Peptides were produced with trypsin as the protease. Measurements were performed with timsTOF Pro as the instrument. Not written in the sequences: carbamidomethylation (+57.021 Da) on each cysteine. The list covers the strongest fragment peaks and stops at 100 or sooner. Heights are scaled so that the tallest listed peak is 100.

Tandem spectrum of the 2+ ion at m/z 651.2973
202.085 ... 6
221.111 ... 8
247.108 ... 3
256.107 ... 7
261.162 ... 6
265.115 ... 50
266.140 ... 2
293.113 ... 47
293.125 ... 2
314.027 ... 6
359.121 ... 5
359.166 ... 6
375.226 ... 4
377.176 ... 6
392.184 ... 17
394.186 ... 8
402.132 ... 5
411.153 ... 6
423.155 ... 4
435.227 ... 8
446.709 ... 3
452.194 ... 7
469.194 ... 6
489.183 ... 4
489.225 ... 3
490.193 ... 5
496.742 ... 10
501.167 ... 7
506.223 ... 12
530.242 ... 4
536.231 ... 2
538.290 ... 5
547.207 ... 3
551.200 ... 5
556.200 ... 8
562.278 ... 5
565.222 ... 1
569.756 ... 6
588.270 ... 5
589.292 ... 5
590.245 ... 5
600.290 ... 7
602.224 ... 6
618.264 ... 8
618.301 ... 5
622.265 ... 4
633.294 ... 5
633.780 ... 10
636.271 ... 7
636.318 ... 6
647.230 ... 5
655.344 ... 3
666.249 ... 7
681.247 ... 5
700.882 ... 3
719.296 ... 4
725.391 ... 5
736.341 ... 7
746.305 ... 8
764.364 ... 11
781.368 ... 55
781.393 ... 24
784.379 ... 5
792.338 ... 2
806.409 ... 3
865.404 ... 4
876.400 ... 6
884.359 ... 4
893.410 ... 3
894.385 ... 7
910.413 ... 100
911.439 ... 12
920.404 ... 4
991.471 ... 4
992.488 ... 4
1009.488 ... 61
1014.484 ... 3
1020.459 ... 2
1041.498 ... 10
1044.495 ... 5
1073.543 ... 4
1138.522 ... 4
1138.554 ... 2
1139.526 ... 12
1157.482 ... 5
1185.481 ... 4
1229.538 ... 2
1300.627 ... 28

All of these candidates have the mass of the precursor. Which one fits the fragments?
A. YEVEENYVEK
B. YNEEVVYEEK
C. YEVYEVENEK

Answer: A, YEVEENYVEK. Matching the b and y ions to the spectrum gives 9 for A, 2 for B and 7 for C.

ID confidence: 0.99
Annotation:
y3: 375.23
y4: 538.29
y6: 781.37
y7: 910.41
y8: 1009.49
y9: 1138.52
y9++: 569.76
b2: 293.11
b3: 392.18
y7-H2O++: 446.71
y8-H2O: 991.47
b6-H2O: 746.31
a2: 265.12
internal ENYV: 506.22